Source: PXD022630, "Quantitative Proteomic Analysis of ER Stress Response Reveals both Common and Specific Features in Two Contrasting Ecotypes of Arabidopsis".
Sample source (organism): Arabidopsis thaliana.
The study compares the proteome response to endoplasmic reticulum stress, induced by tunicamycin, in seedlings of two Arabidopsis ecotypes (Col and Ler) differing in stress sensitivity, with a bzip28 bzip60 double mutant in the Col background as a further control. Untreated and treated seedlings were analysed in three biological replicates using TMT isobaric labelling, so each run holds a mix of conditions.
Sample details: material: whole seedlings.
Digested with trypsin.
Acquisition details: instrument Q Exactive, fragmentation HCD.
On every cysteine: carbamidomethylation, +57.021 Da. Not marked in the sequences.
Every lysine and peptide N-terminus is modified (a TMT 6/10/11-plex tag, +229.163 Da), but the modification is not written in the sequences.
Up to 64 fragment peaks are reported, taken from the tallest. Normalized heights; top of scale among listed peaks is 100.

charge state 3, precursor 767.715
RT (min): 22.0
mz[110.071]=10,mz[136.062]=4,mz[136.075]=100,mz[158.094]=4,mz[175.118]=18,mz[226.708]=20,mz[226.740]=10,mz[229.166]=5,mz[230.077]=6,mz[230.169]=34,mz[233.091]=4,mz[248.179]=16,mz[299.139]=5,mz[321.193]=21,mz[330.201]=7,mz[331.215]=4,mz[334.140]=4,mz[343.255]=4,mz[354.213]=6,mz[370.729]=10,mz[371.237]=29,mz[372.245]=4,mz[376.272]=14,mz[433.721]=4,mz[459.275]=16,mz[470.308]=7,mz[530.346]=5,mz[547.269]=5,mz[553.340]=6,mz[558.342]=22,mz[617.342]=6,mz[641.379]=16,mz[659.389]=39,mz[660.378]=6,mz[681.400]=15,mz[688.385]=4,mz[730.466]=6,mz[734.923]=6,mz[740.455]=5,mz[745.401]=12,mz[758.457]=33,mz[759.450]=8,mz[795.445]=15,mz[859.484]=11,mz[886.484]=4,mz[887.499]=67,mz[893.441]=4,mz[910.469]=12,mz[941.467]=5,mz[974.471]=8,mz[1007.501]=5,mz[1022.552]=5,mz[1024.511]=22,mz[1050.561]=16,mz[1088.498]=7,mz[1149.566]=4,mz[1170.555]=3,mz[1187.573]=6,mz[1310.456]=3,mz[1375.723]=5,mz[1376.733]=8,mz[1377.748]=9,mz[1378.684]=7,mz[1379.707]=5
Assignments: y1 at 175.118; y3 at 371.237; y4 at 470.308; y5 at 617.342; y6 at 688.385; y7 at 745.401; y9 at 974.471; y10 at 1088.498; b1 at 331.215; b2 at 459.275; b3 at 558.342; b4 at 659.389; b5 at 758.457; b6 at 887.499; b7 at 1050.561; y1-NH3 at 158.094; y3-NH3 at 354.213; y5-CH4SO at 553.340; y7-CH4SO at 681.400; y8-CH4SO at 795.445; y9-CH4SO at 910.469; y10-CH4SO at 1024.511; y11-CH4SO at 1187.573; b4-H2O at 641.379; b5-H2O at 740.455; a3 at 530.346; a5 at 730.466; internal-ND at 230.077; immonium Y at 136.075; cleaved tag at 230.169; y3 isotope at 372.245; b5 isotope at 759.450
Candidate: TQVTVEYYNDNGAM[+15.9949]VPVR - confident, 99%
Mods: oxidation on M14; Theoretical neutral mass: 2300.1310 Da; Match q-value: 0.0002; Residues the ladder does not order: D10-N11, P16-V17